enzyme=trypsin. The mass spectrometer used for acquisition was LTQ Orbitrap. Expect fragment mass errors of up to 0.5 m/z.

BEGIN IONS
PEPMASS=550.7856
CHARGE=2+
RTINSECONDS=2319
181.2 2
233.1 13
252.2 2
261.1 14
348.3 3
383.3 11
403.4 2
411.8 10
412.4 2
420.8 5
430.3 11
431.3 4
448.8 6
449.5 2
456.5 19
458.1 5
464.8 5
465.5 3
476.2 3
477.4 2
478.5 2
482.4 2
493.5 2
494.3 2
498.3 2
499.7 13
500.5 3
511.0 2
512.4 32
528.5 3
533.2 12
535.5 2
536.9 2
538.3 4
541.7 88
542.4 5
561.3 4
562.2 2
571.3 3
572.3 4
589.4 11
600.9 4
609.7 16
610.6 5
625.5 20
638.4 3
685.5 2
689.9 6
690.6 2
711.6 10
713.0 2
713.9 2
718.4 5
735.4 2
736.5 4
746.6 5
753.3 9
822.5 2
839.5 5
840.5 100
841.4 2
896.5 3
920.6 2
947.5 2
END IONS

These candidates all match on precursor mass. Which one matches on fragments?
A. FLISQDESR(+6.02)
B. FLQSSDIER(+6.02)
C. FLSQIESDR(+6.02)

C. b and y ions matched in the spectrum: 8 for A, 9 for B and 14 for C.

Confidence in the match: 99%
Ion assignments: 840.5 [y7] | 541.7 [p-H2O++] | 512.4 [y4] | 625.5 [y5] | 261.1 [b2] | 233.1 [a2] | 383.3 [y3] | 589.4 [b5] | 411.8 [y7-H2O++] | 753.3 [y6] | 420.8 [y7++] | 718.4 [b6] | 572.3 [b5-NH3] | 736.5 [y6-NH3] | 348.3 [b3] | 571.3 [b5-H2O] | 476.2 [b4] | 822.5 [y7-H2O] | 735.4 [y6-H2O] | 841.4 [y7 13C] | 181.2 [y1]